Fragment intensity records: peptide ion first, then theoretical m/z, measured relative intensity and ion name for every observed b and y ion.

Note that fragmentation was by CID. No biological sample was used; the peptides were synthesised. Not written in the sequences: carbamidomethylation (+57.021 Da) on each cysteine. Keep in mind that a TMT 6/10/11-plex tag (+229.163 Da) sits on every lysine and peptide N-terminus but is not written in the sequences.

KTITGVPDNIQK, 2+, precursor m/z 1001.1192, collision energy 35
```text
376.276/15 y1+
504.334/21 y2+
529.852/2 b6++
587.428/22 b1+
617.418/8 y3+
635.892/5 b8++
688.476/9 b2+
692.914/4 b9++
731.461/88 y4+
749.456/4 b10++
801.560/17 b3+
813.485/5 b11++
846.488/4 y5+
902.608/18 b4+
943.541/100 y6+
959.629/25 b5+
1042.609/5 y7+
1058.697/84 b6+
1099.631/18 y8+
1155.750/1 b7+
1200.679/24 y9+
1270.777/83 b8+
1313.763/9 y10+
1384.820/9 b9+
1414.810/23 y11+
1497.904/12 b10+
1625.963/12 b11+
```

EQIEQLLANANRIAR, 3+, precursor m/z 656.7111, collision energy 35
```text
246.156/2 y2+
258.174/4 y4++
315.196/2 y5++
350.714/4 y6++
359.240/16 y3+
407.736/2 y7++
443.254/6 y8++
487.271/30 b2+
499.796/5 y9++
515.341/3 y4+
556.338/10 y10++
600.355/42 b3+
620.368/46 y11++
629.384/17 y5+
684.889/10 y12++
700.421/4 y6+
729.398/40 b4+
741.431/16 y13++
805.460/64 y14++
814.464/8 y7+
857.457/55 b5+
861.989/21 b13++
885.501/9 y8+
897.507/100 b14++
970.541/31 b6+
998.585/3 y9+
1083.625/8 b7+
1154.662/5 b8+
1268.705/2 b9+
```

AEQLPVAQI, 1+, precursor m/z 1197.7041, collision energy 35
```text
430.266/13 y4+
527.319/7 y5+
558.308/47 b3+
640.403/3 y6+
671.393/100 b4+
768.461/10 y7+
867.514/44 b6+
938.551/57 b7+
1066.609/69 b8+
```

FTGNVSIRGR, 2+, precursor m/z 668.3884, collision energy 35
```text
232.140/12 y2+
377.239/25 b1+
478.286/12 b2+
535.308/12 b3+
552.822/50 b8++
581.333/100 b9++
588.358/25 y5+
649.351/50 b4+
748.419/38 b5+
835.451/25 b6+
858.490/25 y8+
948.535/25 b7+
959.538/50 y9+
1104.636/38 b8+
1161.658/75 b9+
```

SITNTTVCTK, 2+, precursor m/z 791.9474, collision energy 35
```text
317.202/38 b1+
376.276/29 y1+
430.286/36 b2+
477.323/29 y2+
531.334/29 b3+
637.354/100 y3+
645.377/37 b4+
736.422/48 y4+
746.425/46 b5+
837.470/53 y5+
847.472/40 b6+
938.518/43 y6+
946.541/42 b7+
1052.561/52 y7+
1106.571/23 b8+
1153.608/84 y8+
1207.619/15 b9+
1266.693/31 y9+
```

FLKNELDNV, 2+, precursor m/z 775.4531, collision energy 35
```text
377.239/3 b1+
481.315/3 b4++
490.323/2 b2+
545.837/17 b5++
602.379/7 b6++
659.892/100 b7++
703.326/1 y6+
716.914/39 b8++
847.581/2 b3+
1060.584/2 y7+
1090.666/1 b5+
1173.668/3 y8+
```